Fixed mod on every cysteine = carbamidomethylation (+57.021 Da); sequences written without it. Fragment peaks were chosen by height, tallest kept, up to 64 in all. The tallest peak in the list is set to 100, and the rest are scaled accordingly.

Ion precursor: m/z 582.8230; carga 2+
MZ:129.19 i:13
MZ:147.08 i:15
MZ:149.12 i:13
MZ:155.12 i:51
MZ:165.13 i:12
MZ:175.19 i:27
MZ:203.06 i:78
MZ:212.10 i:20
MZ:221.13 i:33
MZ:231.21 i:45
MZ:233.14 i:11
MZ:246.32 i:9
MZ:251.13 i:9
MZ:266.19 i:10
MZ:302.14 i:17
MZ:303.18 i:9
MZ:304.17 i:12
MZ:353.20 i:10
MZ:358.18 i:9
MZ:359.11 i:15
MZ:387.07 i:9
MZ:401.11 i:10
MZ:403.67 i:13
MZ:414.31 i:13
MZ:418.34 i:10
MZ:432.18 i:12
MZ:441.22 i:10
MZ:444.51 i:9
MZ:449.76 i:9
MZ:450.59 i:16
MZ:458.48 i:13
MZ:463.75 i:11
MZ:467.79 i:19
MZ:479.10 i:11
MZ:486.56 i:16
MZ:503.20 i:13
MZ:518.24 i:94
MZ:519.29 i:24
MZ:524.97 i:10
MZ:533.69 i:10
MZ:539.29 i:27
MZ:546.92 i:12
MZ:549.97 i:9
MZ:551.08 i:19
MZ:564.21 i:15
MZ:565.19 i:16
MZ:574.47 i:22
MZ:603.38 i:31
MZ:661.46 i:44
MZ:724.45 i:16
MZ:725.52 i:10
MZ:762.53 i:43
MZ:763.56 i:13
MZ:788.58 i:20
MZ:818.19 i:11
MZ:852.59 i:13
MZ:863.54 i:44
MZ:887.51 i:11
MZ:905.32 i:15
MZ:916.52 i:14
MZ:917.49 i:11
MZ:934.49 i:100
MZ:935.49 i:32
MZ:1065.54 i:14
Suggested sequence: VMATTSASLKR
Confidence: 0.99
Runners-up: none close
Modified residues: none
Elemental formula: C48H89N15O16S
Calculated mass: 1163.6332 Da
Error: -1.5 ppm
Share of listed intensity explained: 38%
Cleavages seen: 7 of 10
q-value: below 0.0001
Peak assignments:
175.19  y1
203.06  a2
231.21  b2
302.14  b3
467.79  y9²⁺
574.47  y5
661.46  y6
762.53  y7
763.56  y7+i
863.54  y8
934.49  y9
935.49  y9+i
1065.54  y10

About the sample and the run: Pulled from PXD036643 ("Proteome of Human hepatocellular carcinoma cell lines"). The sample derives from Homo sapiens. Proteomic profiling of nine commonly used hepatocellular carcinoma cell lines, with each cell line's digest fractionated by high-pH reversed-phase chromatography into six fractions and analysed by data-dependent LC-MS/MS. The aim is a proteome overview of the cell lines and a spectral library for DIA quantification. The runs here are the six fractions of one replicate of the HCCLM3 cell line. Sample details: run type: fraction series; strain: HCCLM3; material: cultured cells; health: hepatocellular carcinoma; medium: DMEM with 10% fetal bovine serum; extract: whole-cell lysate tryptic peptides, high-pH reversed-phase fractionated; fraction: 5. The proteins underwent trypsin digestion. Data were collected with HCD fragmentation on Q Exactive HF. MS2 resolution: low (0.5 m/z tolerance).